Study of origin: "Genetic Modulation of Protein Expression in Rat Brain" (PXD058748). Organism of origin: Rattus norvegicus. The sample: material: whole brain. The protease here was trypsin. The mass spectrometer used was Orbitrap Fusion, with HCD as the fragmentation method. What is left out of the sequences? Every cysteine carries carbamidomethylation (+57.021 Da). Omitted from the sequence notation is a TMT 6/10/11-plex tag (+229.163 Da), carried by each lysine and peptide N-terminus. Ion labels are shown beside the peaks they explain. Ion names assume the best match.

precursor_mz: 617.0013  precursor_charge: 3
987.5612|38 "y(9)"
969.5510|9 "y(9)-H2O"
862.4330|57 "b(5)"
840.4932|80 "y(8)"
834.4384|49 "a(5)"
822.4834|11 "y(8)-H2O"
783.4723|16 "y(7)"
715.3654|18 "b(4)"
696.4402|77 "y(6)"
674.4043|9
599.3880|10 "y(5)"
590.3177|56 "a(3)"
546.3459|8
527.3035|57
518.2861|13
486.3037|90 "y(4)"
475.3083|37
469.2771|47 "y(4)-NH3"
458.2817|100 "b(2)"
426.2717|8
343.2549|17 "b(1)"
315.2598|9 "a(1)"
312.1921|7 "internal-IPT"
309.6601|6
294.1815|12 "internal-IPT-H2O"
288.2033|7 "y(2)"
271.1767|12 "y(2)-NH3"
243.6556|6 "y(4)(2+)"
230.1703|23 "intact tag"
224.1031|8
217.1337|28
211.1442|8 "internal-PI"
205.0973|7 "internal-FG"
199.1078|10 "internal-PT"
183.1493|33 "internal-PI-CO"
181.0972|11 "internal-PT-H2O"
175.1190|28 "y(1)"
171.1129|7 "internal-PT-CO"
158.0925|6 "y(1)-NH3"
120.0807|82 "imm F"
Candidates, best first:
  LDCPFFGSPIPTLR, 99%
PTMs: only the fixed ones; Calculated mass: 1847.9807 Da; Precursor error: +0.8 ppm; Share of listed intensity explained: 84%; Backbone bonds with an ion: 11 of 13; Protein match: Neurofascin (Nfasc, P97685); Position in protein: 450-463; Observed mass: 1847.982 Da; Residues the ladder does not order: C3-P4, P11-T12